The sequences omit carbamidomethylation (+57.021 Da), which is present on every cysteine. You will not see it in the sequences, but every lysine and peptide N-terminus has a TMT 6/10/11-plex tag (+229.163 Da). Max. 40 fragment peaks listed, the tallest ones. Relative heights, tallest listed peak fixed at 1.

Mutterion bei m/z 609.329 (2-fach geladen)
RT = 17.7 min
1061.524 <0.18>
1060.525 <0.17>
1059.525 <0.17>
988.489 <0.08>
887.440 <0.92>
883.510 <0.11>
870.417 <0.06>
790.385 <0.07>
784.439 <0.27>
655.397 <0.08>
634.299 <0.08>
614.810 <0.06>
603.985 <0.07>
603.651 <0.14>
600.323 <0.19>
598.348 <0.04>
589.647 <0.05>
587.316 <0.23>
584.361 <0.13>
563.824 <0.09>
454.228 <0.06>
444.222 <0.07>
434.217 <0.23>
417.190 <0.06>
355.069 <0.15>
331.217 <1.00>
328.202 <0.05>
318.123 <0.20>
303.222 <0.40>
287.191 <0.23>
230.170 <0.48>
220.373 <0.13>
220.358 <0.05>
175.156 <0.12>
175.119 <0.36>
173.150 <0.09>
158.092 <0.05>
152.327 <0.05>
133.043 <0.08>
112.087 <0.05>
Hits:
1. TPGVAEVCR, probability 0.99
Share of listed intensity explained: 70% | Bond coverage: 7 of 8 | Cleavage: one end was not made by the enzyme
Fragment assignments: y1 +R 175.119 | y3 +VC 434.217 | y5 +AE 634.299 | y7 +GV 790.385 | y8 +P 887.440 | y8(2+) 444.222 | b1 +T 331.217 | b4 +PGV 584.361 | b5 +A 655.397 | b6 +E 784.439 | b7 +V 883.510 | y1-NH3 158.092 | y2-NH3 318.123 | y3-NH3 417.190 | y8-NH3 870.417 | a1 303.222 | precursor-H2O(2+) 600.323 | internal-PGVAE 454.228 | imm R-NH3 112.087 | imm C(cam) 133.043 | intact tag 230.170

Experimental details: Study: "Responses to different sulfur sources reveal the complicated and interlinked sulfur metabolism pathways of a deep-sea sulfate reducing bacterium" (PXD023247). Organism of origin: Oceanidesulfovibrio marinus. The sample: run type: fraction series; strain: CS1; material: cells. The protease here was trypsin. Acquired on Q Exactive Plus with HCD.